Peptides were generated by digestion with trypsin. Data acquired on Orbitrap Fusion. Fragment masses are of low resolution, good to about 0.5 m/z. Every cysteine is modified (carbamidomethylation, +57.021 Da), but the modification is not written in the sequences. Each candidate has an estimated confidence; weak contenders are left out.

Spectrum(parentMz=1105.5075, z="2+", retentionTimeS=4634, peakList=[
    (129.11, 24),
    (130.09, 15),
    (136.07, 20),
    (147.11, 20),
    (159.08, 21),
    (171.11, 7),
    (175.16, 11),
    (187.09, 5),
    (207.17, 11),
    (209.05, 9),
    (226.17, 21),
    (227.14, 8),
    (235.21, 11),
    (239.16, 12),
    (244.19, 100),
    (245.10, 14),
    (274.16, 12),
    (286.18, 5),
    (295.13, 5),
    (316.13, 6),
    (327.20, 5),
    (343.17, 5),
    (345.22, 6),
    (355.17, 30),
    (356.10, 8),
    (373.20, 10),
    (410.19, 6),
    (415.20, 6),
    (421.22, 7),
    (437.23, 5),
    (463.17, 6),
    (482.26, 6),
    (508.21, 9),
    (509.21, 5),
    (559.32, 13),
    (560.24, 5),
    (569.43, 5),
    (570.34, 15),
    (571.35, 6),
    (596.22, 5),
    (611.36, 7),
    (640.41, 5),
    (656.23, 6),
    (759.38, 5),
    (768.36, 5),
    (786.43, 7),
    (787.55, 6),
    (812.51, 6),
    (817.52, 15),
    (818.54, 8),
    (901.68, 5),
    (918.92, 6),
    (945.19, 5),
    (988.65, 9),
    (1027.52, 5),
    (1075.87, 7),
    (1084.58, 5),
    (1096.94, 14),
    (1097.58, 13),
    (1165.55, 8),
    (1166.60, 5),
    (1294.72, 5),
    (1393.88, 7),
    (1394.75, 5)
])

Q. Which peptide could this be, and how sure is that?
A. YASGEFFDKYTDQVWEPK
Estimated probability: 0.99

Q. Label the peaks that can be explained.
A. {"129.11": "y1-H2O", "147.11": "y1", "159.08": "imm W", "207.17": "a2", "226.17": "y2-H2O", "235.21": "b2", "244.19": "y2", "355.17": "y3-H2O", "373.20": "y3", "508.21": "b5", "559.32": "y4", "560.24": "y4 isotope", "640.41": "y5-H2O", "768.36": "y6-H2O", "786.43": "y6", "817.52": "b14-H2O++", "945.19": "y15++", "988.65": "y16++", "1027.52": "b9-H2O", "1165.55": "y9", "1166.60": "y9 isotope"}

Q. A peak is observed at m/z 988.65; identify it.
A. Peak m/z 988.65 -> y16++: the last 16 residues (SGEFFDKYTDQVWEPK), charge 2+.